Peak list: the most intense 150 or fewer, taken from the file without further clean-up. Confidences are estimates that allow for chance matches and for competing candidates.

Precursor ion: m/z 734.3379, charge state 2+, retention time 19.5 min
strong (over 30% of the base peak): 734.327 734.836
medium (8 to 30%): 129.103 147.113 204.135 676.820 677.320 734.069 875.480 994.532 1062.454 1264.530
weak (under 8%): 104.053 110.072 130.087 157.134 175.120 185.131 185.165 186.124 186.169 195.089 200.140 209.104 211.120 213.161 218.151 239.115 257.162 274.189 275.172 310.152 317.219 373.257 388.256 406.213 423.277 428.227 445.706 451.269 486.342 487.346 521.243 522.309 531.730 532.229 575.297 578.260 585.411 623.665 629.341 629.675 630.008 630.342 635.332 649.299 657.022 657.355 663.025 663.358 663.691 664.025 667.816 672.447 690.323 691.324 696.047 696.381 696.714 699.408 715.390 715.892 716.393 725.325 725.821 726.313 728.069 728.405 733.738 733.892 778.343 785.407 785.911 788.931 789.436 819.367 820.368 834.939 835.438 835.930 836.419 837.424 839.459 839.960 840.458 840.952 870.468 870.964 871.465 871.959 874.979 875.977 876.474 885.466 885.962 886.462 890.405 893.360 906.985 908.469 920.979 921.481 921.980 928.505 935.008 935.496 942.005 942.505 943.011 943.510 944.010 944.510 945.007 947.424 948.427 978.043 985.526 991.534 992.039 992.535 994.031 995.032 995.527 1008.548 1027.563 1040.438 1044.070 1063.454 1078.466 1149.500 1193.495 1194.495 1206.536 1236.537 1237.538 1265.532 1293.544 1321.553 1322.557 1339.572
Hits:
* DGVRFDEAGDMAGK - confident, 99%
Modifications: none
Formula: C60H94N18O23S
Backbone bonds with an ion: 11 of 13
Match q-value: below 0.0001
Protein match: Aldehyde:ferredoxin oxidoreductase, tungsten-containing (aor, Q72CV4)
Position in protein: 123-136
Protein's organism: Nitratidesulfovibrio vulgaris
Stretches of unproven order: G2-R4
Assigned peaks:
imm M: 104.053
y1-H2O: 129.103
y1-NH3: 130.087
y1: 147.113
y2-H2O: 186.124
y2: 204.135
y3-H2O: 257.162
y3: 275.172
y4: 406.213
b4: 428.227
b8++: 445.706
y5: 521.243
b10++: 531.730
b10++ isotope: 532.229
b5: 575.297
y6: 578.260
y7: 649.299
y13-H2O++: 667.816
y13++: 676.820
y13++ isotope: 677.320
b6: 690.323
b6 isotope: 691.324
prec-H2O++: 725.325
prec-NH3++: 725.821
y8: 778.343
b7: 819.367
b7 isotope: 820.368
b8: 890.405
b9: 947.424
b9 isotope: 948.427
y10: 1040.438
b10: 1062.454
b10 isotope: 1063.454
b11: 1193.495
b11 isotope: 1194.495
a12: 1236.537
a12 isotope: 1237.538
b12: 1264.530
b12 isotope: 1265.532
b13: 1321.553
b13 isotope: 1322.557

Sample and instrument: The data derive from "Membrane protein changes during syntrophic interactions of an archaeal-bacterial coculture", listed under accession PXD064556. Species listed for the study: Nitratidesulfovibrio vulgaris str. Hildenborough and Methanococcus maripaludis S2. Conditions of this sample: material: whole cells; medium: CCMA medium, anaerobic, 37 °C; time: stationary phase. Enzymatic digestion was performed using trypsin. Instrument: Orbitrap Exploris 480, HCD.